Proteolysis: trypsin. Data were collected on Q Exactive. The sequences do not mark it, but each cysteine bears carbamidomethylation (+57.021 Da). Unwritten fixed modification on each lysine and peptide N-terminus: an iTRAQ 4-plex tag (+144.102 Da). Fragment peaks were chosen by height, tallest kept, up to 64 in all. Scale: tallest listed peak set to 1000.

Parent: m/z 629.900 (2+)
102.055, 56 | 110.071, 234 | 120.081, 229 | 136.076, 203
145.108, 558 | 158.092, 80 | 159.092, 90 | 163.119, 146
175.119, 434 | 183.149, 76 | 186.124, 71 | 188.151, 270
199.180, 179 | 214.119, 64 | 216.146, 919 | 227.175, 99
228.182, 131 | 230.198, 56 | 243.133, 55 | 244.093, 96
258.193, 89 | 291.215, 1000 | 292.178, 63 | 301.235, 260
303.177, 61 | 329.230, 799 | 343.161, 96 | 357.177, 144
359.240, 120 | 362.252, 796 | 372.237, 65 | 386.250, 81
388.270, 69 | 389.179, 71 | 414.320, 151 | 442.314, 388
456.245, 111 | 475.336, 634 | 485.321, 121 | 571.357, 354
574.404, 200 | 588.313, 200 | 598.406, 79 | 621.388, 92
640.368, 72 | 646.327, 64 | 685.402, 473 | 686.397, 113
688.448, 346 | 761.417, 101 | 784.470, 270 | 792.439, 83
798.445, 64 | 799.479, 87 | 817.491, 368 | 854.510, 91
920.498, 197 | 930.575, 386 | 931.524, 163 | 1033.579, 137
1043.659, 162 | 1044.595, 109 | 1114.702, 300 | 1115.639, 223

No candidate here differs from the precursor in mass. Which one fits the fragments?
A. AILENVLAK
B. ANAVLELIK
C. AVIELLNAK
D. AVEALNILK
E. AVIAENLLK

A; AILENVLAK. Number of matched b and y ions: 14 for A, 3 for B, 4 for C, 3 for D and 3 for E.

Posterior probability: 0.99
Explained peaks: 291.215 y1 | 362.252 y2 | 475.336 y3 | 574.404 y4 | 688.448 y5 | 817.491 y6 | 930.575 y7 | 1043.659 y8 | 216.146 b1 | 329.230 b2 | 442.314 b3 | 571.357 b4 | 685.402 b5 | 784.470 b6 | 799.479 y6-H2O | 188.151 a1 | 301.235 a2 | 414.320 a3 | 621.388 prec-NH3++ | 186.124 internal NV-CO | 199.180 internal IL-CO | 214.119 internal NV | 227.175 internal IL | 243.133 internal LE | 244.093 internal EN | 343.161 internal ENV | 357.177 internal LEN | 456.245 internal LENV | 102.055 immonium E | 145.108 tag ion